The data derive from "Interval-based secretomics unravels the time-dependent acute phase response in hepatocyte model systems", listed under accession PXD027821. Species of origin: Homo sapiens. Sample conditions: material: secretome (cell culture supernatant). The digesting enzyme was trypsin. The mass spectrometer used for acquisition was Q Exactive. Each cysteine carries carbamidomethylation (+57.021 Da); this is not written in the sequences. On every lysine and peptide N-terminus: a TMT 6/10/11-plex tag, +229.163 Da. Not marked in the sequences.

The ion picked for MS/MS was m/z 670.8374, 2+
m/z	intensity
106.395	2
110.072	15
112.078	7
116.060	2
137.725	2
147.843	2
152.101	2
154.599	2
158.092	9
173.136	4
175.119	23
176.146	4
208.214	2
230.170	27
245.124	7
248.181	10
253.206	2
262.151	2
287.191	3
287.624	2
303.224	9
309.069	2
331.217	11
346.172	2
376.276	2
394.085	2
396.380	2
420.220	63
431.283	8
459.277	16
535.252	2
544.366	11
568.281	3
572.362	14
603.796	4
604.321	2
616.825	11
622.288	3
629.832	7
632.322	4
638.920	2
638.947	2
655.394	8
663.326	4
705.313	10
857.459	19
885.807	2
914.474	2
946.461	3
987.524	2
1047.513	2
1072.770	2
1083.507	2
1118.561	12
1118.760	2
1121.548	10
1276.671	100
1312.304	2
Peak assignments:
175.12  y1 +R
262.15  y2 +S
420.22  y4 +GT
535.25  y5 +D
331.22  b1 +T
459.28  b2 +Q
572.36  b3 +L
158.09  y1-NH3
245.12  y2-NH3
346.17  y3-NH3
705.31  y7-CH4SO
946.46  y9-CH4SO
655.39  b4-CH4SO
857.46  b6-CH4SO
914.47  b7-CH4SO
303.22  a1
431.28  a2
544.37  a3
230.17  intact tag
Peptide call: TQLM(+15.99)SDGTSR, very strong
Modified residues: oxidation on M4; Calculated monoisotopic mass: 1339.6605 Da; Explained intensity: 50%; Protein match: Alcohol dehydrogenase 6 (ADH6, P28332); Protein's organism: Homo sapiens